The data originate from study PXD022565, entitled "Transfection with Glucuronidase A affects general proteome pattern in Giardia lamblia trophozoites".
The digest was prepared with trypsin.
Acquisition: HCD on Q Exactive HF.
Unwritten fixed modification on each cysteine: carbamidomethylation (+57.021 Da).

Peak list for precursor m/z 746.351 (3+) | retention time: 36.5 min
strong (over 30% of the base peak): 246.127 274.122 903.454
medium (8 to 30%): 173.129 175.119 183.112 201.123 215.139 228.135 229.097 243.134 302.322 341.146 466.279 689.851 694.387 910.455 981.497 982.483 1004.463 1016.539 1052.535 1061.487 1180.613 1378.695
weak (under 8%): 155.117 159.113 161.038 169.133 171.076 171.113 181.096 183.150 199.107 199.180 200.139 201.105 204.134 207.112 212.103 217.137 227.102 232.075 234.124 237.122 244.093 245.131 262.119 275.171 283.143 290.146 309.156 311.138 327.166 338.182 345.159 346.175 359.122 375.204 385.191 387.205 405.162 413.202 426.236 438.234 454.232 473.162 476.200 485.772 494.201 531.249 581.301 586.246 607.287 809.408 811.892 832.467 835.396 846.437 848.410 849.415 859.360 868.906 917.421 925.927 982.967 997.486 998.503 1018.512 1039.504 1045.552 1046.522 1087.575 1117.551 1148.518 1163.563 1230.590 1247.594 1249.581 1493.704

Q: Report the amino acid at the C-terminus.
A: Arginine, symbol R.

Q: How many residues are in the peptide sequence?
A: The peptide is 19 residues long.

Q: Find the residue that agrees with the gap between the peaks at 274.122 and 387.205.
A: Taking the difference yields 113.083, in agreement with leucine or isoleucine (L/I), residue mass 113.084.

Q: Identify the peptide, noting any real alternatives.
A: CIINNEDPTQAATDLDKYR [90%]

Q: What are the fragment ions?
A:
a2 246.127
b2 274.122
y12 1378.695
y9 1052.535
y8 981.497
y7 910.455
y12(2+) 689.851
y1 175.119
y3 466.279
y5 694.387
int IN 228.135
b3 387.205
int PT 199.107
y16(2+) 925.927
y16-17(2+) 917.421
y6 809.408
y4 581.301
int PTQ 327.166
b7 859.360
y15(2+) 868.906
y2 338.182
int NE 244.093
int NNED 473.162
int PTQ-18 309.156
int IN-28 200.139
int PT-18 181.096
y14(2+) 811.892
y10-17 1163.563
int NED 359.122
int PT-28 171.113

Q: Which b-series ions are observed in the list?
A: b2, b3 and b7.

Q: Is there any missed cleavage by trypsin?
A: No cut occurred after K17, so the count is 1.